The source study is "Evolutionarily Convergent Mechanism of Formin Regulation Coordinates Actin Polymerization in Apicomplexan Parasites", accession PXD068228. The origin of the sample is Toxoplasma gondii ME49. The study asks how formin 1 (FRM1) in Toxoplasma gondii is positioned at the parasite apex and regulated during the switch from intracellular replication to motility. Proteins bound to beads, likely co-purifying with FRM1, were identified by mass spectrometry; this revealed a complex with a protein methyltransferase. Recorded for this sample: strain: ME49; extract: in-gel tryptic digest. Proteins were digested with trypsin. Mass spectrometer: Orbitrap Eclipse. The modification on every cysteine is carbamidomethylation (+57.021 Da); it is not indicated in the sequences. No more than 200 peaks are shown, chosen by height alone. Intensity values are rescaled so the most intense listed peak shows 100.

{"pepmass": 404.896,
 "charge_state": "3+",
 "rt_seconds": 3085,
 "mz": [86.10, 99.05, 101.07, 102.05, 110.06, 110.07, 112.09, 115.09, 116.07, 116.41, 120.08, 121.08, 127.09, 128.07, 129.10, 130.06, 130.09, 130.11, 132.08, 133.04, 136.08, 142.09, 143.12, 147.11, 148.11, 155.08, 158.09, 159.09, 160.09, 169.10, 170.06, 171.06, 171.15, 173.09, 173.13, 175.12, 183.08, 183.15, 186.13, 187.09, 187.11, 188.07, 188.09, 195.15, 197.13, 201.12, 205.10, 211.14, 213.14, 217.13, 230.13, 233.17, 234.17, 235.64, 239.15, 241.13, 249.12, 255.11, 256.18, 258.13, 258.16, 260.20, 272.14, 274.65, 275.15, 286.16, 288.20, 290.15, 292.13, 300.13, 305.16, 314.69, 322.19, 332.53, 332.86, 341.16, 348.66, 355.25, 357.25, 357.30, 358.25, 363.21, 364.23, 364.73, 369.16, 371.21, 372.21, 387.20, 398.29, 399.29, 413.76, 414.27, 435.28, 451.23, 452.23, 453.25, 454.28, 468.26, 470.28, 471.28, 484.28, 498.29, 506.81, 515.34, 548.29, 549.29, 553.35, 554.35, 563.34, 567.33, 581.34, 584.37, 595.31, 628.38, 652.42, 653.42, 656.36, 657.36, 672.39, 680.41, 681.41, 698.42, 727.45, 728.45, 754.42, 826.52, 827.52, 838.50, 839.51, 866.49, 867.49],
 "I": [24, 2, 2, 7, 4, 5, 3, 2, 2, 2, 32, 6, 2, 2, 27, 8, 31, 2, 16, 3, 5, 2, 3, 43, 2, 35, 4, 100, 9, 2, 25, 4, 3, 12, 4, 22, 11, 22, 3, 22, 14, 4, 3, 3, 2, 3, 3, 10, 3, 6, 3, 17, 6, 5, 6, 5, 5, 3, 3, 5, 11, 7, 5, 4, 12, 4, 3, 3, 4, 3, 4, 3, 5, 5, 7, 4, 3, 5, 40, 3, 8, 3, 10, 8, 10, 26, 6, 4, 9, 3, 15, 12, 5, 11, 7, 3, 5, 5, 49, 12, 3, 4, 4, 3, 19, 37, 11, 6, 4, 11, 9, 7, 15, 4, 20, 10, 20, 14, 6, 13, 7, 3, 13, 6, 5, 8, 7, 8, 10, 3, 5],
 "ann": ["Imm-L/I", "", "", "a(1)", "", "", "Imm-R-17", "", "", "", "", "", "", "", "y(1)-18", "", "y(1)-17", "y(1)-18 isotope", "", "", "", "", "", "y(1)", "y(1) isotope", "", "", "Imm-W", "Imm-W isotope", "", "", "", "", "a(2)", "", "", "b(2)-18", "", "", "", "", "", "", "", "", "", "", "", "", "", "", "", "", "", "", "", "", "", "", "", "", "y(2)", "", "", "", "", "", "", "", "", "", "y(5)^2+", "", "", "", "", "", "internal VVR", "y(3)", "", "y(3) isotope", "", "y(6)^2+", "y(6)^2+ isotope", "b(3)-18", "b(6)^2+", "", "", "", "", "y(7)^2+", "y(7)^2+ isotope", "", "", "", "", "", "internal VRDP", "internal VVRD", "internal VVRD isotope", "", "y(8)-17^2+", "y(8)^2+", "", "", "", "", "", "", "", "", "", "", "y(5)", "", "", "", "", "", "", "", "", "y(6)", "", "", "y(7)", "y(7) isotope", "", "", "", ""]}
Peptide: EAWVVRDPIK
Confidence in the match: 0.99
Could also be: none
Modified residues: none
Chemical formula: C56H89N15O15
Calculated monoisotopic mass: 1211.6663 Da
Intensity explained: 41%
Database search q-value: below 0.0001
Order not shown by the fragments: E1-A2